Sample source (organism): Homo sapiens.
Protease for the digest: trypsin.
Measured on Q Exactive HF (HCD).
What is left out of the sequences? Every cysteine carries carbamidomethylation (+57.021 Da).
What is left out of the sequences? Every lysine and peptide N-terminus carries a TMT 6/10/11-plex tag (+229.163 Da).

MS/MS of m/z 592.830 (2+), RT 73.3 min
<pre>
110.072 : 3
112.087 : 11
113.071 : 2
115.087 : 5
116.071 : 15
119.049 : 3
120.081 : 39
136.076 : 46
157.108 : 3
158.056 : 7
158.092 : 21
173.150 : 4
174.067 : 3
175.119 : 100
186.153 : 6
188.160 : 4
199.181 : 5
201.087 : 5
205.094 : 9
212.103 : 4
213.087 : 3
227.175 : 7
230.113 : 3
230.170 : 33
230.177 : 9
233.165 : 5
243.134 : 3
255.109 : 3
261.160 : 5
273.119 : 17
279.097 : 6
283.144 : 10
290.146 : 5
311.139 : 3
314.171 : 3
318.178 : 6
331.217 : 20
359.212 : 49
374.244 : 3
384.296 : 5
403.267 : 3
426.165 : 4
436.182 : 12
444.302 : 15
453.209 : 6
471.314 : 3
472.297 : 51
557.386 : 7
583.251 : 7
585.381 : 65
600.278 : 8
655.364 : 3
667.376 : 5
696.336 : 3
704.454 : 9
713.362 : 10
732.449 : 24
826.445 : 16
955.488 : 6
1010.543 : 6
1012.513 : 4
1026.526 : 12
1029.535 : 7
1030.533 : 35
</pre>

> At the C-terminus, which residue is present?
R, arginine.

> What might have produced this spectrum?
EILFYDR - almost certain

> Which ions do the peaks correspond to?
[(112.087, "R-NH3 immonium"), (120.081, "F immonium"), (136.076, "Y immonium"), (157.108, "y1-H2O"), (158.092, "y1-NH3"), (175.119, "y1"), (199.181, "int(IL-CO)"), (227.175, "int(IL)"), (230.170, "tag ion"), (233.165, "int(LF-CO)"), (261.160, "int(LF)"), (273.119, "y2-NH3"), (279.097, "int(YD)"), (283.144, "int(FY-CO)"), (290.146, "y2"), (311.139, "int(FY)"), (331.217, "a1"), (359.212, "b1"), (374.244, "int(ILF)"), (426.165, "int(FYD)"), (436.182, "y3-NH3"), (444.302, "a2"), (453.209, "y3"), (472.297, "b2"), (557.386, "a3"), (583.251, "y4-NH3"), (585.381, "b3"), (600.278, "y4"), (696.336, "y5-NH3"), (704.454, "a4"), (713.362, "y5"), (732.449, "b4"), (826.445, "y6"), (1010.543, "b6")]